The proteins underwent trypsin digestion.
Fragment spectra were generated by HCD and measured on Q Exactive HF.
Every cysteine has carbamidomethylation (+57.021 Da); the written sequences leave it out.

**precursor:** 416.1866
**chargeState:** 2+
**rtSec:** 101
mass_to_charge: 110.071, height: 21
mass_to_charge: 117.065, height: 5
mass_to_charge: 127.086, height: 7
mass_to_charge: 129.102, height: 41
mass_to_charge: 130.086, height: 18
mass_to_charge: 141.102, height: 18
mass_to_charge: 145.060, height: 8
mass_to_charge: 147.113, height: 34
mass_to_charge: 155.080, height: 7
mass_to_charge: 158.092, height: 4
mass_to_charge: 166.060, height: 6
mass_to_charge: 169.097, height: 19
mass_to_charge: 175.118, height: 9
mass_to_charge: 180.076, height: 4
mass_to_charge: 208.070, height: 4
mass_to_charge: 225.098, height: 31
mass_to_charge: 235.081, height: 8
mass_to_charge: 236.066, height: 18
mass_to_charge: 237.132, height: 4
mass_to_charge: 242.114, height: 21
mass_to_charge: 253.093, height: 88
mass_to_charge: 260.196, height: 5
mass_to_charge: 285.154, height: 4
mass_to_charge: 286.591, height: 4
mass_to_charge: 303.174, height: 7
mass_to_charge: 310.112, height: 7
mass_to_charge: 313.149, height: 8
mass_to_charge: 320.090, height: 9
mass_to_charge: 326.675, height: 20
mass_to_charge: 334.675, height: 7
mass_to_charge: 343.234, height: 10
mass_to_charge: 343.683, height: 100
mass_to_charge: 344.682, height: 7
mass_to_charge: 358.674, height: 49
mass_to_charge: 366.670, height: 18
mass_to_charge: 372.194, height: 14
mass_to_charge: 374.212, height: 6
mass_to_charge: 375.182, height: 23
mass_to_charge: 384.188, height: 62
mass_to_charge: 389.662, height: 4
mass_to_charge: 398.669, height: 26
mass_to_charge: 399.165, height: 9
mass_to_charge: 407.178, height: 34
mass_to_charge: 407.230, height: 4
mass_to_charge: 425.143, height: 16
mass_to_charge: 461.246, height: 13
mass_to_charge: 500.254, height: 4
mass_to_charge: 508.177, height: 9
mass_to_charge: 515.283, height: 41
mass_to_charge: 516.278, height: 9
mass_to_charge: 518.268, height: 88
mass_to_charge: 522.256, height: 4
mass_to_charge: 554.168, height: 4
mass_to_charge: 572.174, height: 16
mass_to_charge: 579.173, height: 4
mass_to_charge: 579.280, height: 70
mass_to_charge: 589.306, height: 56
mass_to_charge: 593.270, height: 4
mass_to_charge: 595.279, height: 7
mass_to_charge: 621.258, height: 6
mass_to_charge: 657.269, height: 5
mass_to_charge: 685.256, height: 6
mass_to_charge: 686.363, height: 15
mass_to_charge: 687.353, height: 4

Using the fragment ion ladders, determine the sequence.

Precursor m/z = 416.1866, charge = 2+, neutral mass = 830.359 Da.

y ladder as read from the C-terminus, with water plus a proton (19.018) as the base:
y1 147.113: +128.095 = K
y2 260.196: +113.083 = L/I
y3 407.230: +147.034 = M(+15.99)
y4 522.256: +115.026 = D
y5 579.280: +57.024 = G
Spacing between the final y ion and MH+: 252.09 = a gap that may be D + H (this step gives no order)

In the b series, reading runs from the N-terminus and begins at a proton (1.007):
b2 253.093: +252.086 = a gap that may be D + H (this step gives no order)
b3 310.112: +57.019 = G
b4 425.143: +115.031 = D
b5 572.174: +147.031 = M(+15.99)
b6 685.256: +113.082 = L/I
Gap from the last b ion to MH+ - H2O: 128.10 = K

So far the sequence reads [gap 252.086]GDM(+15.99)LK, with masses in place of the unread parts. Read L as L or I.

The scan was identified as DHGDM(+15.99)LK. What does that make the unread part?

252.086: DH, 252.086 by calculation
The peptide's calculated mass is 830.359 Da.

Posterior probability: 99%
Fragment matches:
* 147.113 = y1
* 260.196 = y2
* 407.230 = y3
* 522.256 = y4
* 579.280 = y5
* 358.674 = y6^2
* 253.093 = b2
* 310.112 = b3
* 425.143 = b4
* 572.174 = b5
* 286.591 = b5^2
* 685.256 = b6
* 129.102 = y1-18
* 130.086 = y1-17
* 343.234 = y3-64
* 515.283 = y5-64
* 326.675 = y6-64^2
* 235.081 = b2-18
* 508.177 = b5-64
* 554.168 = b5-18
* 621.258 = b6-64
* 225.098 = a2
* 384.188 = precursor-64^2
* 407.178 = precursor-18^2
* 320.090 = int. GDM(+15.99)
* 110.071 = immonium H